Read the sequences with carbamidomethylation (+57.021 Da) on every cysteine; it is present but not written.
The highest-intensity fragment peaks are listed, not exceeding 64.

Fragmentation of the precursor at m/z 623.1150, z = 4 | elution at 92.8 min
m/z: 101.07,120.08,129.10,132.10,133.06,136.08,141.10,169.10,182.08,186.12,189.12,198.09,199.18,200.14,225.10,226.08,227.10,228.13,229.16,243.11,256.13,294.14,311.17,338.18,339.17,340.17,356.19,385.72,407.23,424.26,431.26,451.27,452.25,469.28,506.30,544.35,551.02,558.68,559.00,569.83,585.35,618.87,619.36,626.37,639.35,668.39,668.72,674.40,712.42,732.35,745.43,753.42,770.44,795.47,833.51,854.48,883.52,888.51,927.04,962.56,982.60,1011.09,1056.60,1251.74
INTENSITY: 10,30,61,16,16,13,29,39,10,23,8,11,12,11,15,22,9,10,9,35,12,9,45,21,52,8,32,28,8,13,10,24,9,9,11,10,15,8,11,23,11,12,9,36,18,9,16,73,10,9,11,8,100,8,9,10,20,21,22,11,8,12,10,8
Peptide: QNIIPASTGAAKAVGKVIPELNGKL
Reliability: probable, 90%
Modified residues: none
Formula: C111H193N31O33
Theoretical neutral mass: 2488.4377 Da
Error: -2.7 ppm
Share of listed intensity explained: 59%
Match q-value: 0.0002
Protein: Glyceraldehyde-3-phosphate dehydrogenase (GAPDH, P04406)
Taxon: Homo sapiens
Neutral mass: 2488.431 Da
Peak labels: a1 (101.07) | y1 (132.10) | internal PA-CO (141.10) | internal PA (169.10) | internal GK (186.12) | internal AK (200.14) | b2-H2O (225.10) | b2-NH3 (226.08) | internal PE (227.10) | internal NI (228.13) | b2 (243.11) | internal PAS (256.13) | b3-H2O (338.18) | b3-NH3 (339.17) | b3 (356.19) | y7++ (385.72) | y4 (431.26) | b4-H2O (451.27) | b4-NH3 (452.25) | b4 (469.28) | y5 (544.35) | b6-H2O (619.36) | internal PELNGK (639.35) | y21+++ (674.40) | b16-H2O++ (745.43) | y7 (770.44) | y8 (883.52) | y19++ (927.04) | y20++ (962.56) | y9 (982.60) | y21++ (1011.09)

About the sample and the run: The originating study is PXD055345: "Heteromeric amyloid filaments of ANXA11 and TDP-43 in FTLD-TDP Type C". The sample derives from Homo sapiens. Recorded for this sample: material: prefrontal cortex, sarkosyl-insoluble filament extract; clinical group: FTLD-TDP type C; extract: sarkosyl-insoluble, chymotrypsin digest; fraction: 4. The sample was digested using chymotrypsin. Setup: Q Exactive Plus, HCD.